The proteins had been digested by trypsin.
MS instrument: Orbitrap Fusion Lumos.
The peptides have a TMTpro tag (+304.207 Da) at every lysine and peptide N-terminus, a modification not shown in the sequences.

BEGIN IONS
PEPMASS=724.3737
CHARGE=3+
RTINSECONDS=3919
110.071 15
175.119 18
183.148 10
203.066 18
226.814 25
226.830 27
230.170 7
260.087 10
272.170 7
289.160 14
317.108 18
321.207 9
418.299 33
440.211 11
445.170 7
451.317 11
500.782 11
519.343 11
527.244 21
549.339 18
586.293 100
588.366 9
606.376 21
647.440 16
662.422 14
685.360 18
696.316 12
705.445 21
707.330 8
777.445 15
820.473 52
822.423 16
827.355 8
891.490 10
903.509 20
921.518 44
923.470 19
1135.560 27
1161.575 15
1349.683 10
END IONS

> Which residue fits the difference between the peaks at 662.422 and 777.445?
The gap amounts to 115.023; the matching residue is aspartate (D) at residue mass 115.027.

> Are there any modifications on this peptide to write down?
None.

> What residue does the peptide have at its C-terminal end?
Arginine (R).

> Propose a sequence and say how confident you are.
IMLDNEDITHVPAENR
Confidence: near certain, 99%

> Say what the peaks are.
110.071 (imm. H), 175.119 (y1), 289.160 (y2), 418.299 (b1), 549.339 (b2), 586.293 (y5), 662.422 (b3), 685.360 (y6), 777.445 (b4), 822.423 (y7), 891.490 (b5), 923.470 (y8), 1135.560 (b7), 1349.683 (b9)

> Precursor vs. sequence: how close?
Since the calculated m/z is 724.3744, the error works out to -0.9 ppm.

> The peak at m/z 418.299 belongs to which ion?
m/z 418.299 corresponds to b1, i.e. the first residue (I), charge 1+.

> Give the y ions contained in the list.
y1, y2, y5, y6, y7 and y8.

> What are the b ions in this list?
b1, b2, b3, b4, b5, b7 and b9.